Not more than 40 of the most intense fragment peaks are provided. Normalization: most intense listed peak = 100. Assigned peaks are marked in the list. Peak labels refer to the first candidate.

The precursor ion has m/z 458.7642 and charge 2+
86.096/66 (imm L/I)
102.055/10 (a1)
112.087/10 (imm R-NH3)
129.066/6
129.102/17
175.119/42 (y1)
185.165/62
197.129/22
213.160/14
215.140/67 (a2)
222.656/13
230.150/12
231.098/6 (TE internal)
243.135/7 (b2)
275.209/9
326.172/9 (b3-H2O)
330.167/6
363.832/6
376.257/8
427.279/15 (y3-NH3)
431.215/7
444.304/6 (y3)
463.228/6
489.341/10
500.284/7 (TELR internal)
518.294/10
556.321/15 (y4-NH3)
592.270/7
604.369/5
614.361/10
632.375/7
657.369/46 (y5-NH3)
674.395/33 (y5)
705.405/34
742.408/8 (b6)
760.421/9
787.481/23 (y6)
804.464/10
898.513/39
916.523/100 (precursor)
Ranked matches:
- EITELRR [95%]
Modified residues: none; Formula: C38H69N13O13; Calculated mass: 915.5138 Da; Explained intensity: 59%; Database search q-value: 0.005; Peptide ends: one end was not made by the enzyme; Order not fixed by the main ion series: T3-E4, L5-R6

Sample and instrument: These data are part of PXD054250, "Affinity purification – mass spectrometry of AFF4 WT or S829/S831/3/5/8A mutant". Sample source (organism): Homo sapiens. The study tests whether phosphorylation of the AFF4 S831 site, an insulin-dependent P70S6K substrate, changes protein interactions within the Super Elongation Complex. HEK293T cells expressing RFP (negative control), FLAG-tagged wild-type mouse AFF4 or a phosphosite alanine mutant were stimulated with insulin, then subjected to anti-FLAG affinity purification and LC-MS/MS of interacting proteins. Experimental condition: strain: HEK293T; material: cells; treatment: insulin; dose: 100 nM; time: 30 min; extract: anti-FLAG immunoprecipitation. Proteins were subjected to digestion with trypsin. Mass spectrometer used: Orbitrap Fusion Lumos. Peaks come from MaxQuant's processed lists, in which most multiply charged fragments are given as 1+.